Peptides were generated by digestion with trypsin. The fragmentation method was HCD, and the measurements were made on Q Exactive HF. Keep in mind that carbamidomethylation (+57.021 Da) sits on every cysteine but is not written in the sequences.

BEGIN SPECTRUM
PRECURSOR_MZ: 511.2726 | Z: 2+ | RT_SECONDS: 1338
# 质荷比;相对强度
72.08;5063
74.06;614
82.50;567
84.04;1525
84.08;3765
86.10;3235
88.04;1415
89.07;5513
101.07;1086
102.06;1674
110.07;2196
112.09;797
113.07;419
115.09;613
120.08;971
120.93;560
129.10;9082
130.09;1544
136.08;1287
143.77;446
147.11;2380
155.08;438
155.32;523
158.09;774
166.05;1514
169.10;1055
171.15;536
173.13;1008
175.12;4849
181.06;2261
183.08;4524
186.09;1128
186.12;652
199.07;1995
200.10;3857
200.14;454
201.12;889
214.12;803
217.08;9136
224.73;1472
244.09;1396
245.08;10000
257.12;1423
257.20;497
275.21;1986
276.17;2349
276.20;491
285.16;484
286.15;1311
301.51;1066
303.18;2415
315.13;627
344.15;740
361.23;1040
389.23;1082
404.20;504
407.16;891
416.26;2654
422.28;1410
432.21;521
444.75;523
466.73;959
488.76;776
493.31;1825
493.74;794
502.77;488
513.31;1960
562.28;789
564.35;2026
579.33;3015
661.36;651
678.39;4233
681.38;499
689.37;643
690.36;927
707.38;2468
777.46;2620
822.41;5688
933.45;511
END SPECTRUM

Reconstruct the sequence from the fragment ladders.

The precursor sits at m/z 511.2726 with charge 2+, so the neutral mass is 1020.531 Da.

Beginning at water plus a proton (19.018), read the y ions from the C-terminus:
y1 147.11: +128.09 = K
y2 275.21: +128.10 = K
y3 422.28: +147.07 = F
y4 493.31: +71.03 = A
y5 564.35: +71.04 = A
y6 678.39: +114.04 = N
y7 777.46: +99.07 = V
Remaining mass between the last y ion and MH+: 244.08 = possibly D + E, or M(+15.99) + P (order not shown)

Start at 1.007 (a proton) and follow the b series from the N-terminus:
b2 245.08: +244.07 = possibly D + E, or M(+15.99) + P (order not shown)
b3 344.15: +99.07 = V

So far the sequence reads [gap 244.07]VNAAFKK, with masses in place of the unread parts.

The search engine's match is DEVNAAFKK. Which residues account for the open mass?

244.07: DE, 244.070 by calculation
Total: 1020.524 Da calculated, 1020.531 Da from the precursor.

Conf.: very high
Annotated peaks: 245.08: b2, 217.08: a2, 129.10: y1-18, 72.08: immonium V, 678.39: y6, 84.08: immonium K-17, 777.46: y7, 147.11: y1, 564.35: y5, 275.21: y2, 493.31: y4, 102.06: immonium E, 130.09: y1-17, 84.04: immonium E-18, 257.12: int. NAA, 88.04: a1, 422.28: y3, 389.23: y7^2+, 120.08: immonium F, 344.15: b3, 661.36: y6-17, 444.75: y8-18^2+, 257.20: y2-18, 285.16: int. VNA
Probably mixed in: AQDQYLQR (2+), giving 175.12: y1, 200.10: b2, 303.18: y2, 315.13: b3, 416.26: y3, 707.38: y5, 822.41: y6